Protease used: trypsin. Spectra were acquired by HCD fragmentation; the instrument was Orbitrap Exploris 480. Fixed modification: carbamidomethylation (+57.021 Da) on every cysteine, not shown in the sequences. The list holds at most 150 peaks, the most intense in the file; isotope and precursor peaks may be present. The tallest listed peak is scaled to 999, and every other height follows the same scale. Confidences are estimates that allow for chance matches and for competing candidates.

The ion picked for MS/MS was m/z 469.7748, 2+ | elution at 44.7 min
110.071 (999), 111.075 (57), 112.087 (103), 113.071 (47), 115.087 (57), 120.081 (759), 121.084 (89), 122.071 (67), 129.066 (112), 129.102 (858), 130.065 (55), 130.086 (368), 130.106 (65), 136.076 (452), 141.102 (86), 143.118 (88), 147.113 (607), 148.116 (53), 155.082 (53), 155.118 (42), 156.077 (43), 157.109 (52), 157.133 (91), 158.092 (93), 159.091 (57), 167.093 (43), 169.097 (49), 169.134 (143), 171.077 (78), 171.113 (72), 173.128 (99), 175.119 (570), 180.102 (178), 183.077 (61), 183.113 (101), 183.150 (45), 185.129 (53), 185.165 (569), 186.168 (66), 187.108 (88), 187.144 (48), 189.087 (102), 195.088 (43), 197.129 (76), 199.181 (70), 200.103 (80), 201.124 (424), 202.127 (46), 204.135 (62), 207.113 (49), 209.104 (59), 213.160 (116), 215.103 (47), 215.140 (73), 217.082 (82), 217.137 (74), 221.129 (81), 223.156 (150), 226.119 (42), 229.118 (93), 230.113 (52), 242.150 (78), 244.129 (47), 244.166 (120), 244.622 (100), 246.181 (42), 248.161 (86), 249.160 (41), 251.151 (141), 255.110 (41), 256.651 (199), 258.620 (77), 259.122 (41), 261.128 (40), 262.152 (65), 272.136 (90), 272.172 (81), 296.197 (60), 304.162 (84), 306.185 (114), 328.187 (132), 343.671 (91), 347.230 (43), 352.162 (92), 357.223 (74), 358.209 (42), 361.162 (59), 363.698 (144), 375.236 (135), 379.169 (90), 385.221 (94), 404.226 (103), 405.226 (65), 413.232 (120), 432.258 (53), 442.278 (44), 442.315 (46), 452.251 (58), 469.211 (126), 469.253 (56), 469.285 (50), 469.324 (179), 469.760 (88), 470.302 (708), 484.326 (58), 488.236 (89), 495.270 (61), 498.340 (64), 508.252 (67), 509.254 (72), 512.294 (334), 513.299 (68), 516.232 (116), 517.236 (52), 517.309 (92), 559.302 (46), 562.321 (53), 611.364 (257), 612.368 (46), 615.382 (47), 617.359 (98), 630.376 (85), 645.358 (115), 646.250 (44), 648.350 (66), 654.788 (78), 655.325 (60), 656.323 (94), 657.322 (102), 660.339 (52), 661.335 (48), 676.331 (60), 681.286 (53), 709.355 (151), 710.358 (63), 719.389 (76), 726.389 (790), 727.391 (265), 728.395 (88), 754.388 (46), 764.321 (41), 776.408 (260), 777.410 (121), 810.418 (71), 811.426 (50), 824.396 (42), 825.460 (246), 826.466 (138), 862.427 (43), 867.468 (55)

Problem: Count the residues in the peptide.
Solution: Peptide length = 8 residues.

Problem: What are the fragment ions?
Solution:
| m/z | ion |
|---|---|
| 110.07 | H immonium |
| 111.08 | H immonium isotope |
| 112.09 | R-NH3 immonium |
| 157.11 | y1-H2O |
| 158.09 | y1-NH3 |
| 175.12 | y1 |
| 185.17 | a2 |
| 186.17 | a2 isotope |
| 213.16 | b2 |
| 256.65 | y4^2+ |
| 262.15 | y2 |
| 306.19 | y5^2+ |
| 328.19 | b3 |
| 352.16 | internal DVH |
| 357.22 | y3-H2O |
| 358.21 | y3-NH3 |
| 363.70 | y6^2+ |
| 375.24 | y3 |
| 404.23 | y7-H2O^2+ |
| 413.23 | y7^2+ |
| 495.27 | y4-NH3 |
| 512.29 | y4 |
| 513.30 | y4 isotope |
| 611.36 | y5 |
| 612.37 | y5 isotope |
| 726.39 | y6 |
| 727.39 | y6 isotope |
| 728.40 | y6 2nd isotope |
| 825.46 | y7 |
| 826.47 | y7 isotope |

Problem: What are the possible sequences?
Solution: IVDVHISR
Match confidence: 99%
Not ruled out: nothing close

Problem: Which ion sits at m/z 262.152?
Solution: The peak at m/z 262.152 is the ion y2, which here means the last 2 residues (SR), charge 1+.